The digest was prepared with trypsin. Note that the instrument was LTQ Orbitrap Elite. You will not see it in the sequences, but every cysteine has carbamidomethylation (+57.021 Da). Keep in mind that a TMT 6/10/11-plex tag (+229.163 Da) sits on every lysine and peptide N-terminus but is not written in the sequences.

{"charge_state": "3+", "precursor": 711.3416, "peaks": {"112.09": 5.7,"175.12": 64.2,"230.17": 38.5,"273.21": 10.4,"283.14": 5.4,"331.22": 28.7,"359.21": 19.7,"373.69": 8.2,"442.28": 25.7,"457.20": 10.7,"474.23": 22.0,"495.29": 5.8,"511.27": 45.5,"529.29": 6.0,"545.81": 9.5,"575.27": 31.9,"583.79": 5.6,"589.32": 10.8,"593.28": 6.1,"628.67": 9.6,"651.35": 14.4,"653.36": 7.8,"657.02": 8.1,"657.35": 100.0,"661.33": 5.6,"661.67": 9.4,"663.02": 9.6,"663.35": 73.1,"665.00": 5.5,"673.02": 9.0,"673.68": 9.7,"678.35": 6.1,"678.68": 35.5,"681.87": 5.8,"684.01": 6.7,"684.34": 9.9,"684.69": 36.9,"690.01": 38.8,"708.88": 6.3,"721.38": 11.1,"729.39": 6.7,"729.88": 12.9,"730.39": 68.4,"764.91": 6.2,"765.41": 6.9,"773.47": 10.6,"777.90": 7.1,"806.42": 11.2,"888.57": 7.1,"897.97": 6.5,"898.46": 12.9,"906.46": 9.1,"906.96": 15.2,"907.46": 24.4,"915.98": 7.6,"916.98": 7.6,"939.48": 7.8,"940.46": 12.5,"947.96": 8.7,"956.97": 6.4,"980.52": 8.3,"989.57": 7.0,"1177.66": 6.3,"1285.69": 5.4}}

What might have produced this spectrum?
EM(ox)S(ph)PGQSTASKPSDR
Confidence: near certain, 99%

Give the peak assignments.
175.12 y(1) +R
474.23 y(4) +PSD
495.29 y(7)^2 +ASK
545.81 y(8)^2 +T
589.32 y(9)^2 +S
653.36 y(10)^2 +Q
681.87 y(11)^2 +G
730.39 y(12)^2 +P
359.21 b(1) +E
457.20 y(4)-NH3
721.38 y(12)-H2O^2
764.91 y(13)-H3PO4^2
575.27 b(3)-H3PO4
331.22 a(1)
678.68 parent-H3PO4^3
690.01 parent-CH4SO^3
283.14 int PGQ
112.09 immonium R-NH3
230.17 whole tag
765.41 y(13)-H3PO4^2 13C

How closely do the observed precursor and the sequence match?
We calculate m/z 711.3414, so the error is +0.3 ppm.